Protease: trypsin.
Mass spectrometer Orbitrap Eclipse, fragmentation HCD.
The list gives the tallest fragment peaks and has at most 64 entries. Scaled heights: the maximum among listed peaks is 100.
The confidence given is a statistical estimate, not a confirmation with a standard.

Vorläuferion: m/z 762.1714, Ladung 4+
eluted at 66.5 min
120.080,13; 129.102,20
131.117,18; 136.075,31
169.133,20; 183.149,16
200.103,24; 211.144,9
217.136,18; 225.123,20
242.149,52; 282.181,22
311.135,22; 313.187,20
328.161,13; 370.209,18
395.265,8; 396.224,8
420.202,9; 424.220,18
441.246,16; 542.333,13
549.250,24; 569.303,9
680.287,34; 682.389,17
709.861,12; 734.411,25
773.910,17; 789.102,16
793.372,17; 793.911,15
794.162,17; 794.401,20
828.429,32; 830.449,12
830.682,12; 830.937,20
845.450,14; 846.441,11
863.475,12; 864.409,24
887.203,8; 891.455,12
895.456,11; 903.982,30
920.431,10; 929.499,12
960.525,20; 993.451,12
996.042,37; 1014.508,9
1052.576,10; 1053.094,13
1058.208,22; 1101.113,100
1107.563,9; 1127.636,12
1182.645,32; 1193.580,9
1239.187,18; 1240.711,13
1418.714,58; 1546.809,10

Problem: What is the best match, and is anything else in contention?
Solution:
1. LQQAQLYPIAIFIKPKSIEALMEMNR (99%)

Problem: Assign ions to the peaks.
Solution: 1101.11 -> y19²⁺; 1418.71 -> y12; 242.15 -> b2; 996.04 -> y17²⁺; 680.29 -> y5; 828.43 -> b7-NH3; 1182.65 -> y20²⁺; 136.08 -> immonium Y; 903.98 -> y15²⁺; 734.41 -> y19³⁺; 864.41 -> y7; 200.10 -> QA internal; 549.25 -> y4; 282.18 -> PIA internal; 960.53 -> y16²⁺; 225.12 -> b2-NH3; 313.19 -> AQL internal; 424.22 -> b4-NH3; 370.21 -> b3; 1239.19 -> y21²⁺; 682.39 -> b6; 793.37 -> y6; 773.91 -> y13²⁺; 183.15 -> PI-CO internal; 441.25 -> b4; 845.45 -> b7; 542.33 -> PIAIF internal; 120.08 -> immonium F; 1240.71 -> b22-NH3²⁺; 328.16 -> QQA internal; 993.45 -> y8; 830.45 -> y14²⁺; 709.86 -> y12²⁺; 1546.81 -> y13; 420.20 -> y3; 569.30 -> b5; 211.14 -> PI internal; 395.27 -> PIAI internal